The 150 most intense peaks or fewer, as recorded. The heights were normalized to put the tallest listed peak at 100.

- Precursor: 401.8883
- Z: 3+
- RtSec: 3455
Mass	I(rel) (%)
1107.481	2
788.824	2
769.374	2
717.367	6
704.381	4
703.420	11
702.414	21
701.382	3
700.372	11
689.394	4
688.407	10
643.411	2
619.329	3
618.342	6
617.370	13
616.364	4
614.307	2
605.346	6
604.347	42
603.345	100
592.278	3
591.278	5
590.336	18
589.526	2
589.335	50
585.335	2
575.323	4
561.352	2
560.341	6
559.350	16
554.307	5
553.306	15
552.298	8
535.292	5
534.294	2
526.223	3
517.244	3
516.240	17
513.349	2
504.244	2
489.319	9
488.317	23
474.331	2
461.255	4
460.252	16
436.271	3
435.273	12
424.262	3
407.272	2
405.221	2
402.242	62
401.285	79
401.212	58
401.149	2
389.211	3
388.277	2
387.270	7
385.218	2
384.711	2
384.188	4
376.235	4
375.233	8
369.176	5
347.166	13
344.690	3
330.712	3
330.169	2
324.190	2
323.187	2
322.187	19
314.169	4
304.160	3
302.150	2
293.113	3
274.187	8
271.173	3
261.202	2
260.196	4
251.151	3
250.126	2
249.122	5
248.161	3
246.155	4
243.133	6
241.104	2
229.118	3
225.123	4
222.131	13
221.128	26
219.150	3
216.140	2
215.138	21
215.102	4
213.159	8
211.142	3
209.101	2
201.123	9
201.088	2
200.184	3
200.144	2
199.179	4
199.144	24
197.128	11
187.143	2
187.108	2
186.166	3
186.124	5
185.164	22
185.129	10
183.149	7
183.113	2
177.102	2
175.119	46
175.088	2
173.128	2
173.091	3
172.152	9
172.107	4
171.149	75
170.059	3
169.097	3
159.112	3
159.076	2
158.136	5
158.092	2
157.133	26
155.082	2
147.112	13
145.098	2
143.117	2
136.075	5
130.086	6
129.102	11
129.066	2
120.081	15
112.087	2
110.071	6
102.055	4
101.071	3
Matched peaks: y1 (175.119), y2 (304.160), y4 (516.240), y7 (769.374), b2 (185.129), b3 (322.187), b4 (435.273), b6 (589.335), b7 (688.407), y1-NH3 (158.092), y3-NH3 (384.188), a2 (157.133), a4 (407.272), a6 (561.352), internal PGVD (369.176), internal HLPG (405.221), imm E (102.055), imm H (110.071), imm R-NH3 (112.087), a2 13C (158.136), y4 13C (517.244), b6 13C (590.336)
Rank 1: LAHLPGVDPER
Chance of being right: 98%
Modified residues: none
Chemical formula: C53H86N16O16
Calculated mass: 1202.6408 Da
Backbone bonds with an ion: 7 of 10
Precursor neutral mass: 1202.643 Da

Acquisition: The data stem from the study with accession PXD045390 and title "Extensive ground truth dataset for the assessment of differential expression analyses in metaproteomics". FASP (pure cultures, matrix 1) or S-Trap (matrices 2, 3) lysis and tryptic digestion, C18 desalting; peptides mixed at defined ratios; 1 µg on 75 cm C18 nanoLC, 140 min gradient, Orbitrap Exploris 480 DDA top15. The peptides come from proteins digested with trypsin. The spectra come from Orbitrap Exploris 480, and fragmentation was by HCD.